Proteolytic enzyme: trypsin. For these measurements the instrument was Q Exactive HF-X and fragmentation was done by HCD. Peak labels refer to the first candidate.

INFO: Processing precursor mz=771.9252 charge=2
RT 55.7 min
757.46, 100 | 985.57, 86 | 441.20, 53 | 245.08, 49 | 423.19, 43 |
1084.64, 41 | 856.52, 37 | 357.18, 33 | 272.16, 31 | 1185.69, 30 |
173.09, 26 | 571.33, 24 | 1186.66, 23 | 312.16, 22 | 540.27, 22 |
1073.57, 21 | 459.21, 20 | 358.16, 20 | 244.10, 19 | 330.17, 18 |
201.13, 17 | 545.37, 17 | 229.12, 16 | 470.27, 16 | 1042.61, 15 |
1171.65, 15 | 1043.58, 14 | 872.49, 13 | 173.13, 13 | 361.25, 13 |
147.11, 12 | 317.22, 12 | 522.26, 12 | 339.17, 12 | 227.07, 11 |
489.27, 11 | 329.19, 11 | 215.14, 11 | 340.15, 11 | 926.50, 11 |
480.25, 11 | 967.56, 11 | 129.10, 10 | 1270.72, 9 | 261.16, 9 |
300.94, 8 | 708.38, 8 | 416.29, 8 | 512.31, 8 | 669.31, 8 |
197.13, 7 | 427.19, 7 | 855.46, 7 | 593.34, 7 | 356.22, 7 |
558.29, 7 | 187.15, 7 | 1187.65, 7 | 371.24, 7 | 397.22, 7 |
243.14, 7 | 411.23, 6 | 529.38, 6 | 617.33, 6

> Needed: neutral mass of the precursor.
First m/z − 1.00728, then × 2: 1541.836 Da.

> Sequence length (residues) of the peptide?
Residues: 14.

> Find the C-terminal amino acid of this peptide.
Lysine [K].

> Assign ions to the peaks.
mz,ion
147.11,y1
361.25,y3
545.37,y5
757.46,y7
856.52,y8
985.57,y9
1084.64,y10
1185.69,y11
245.08,b2
358.16,b3
459.21,b4
558.29,b5
129.10,y1-H2O
967.56,y9-H2O
227.07,b2-H2O
340.15,b3-H2O
441.20,b4-H2O
540.27,b5-H2O
669.31,b6-H2O
330.17,a3
173.13,internal TV-CO
187.15,internal LT-CO
197.13,internal VP
201.13,internal TV
215.14,internal LT
229.12,internal DL
312.16,internal VPD

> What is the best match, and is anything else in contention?
1. EDLTVEVPDALTIK (almost certain, 99%)
Probable second peptide in the scan: TAVVEGLAQAIVENK, charge 2, m/z 771.44; its peaks: b2 173.09, y2 261.16, b3 272.16, b4 371.24, y4 489.27, y8 872.49, y10 1042.61, y11 1171.65, y12 1270.72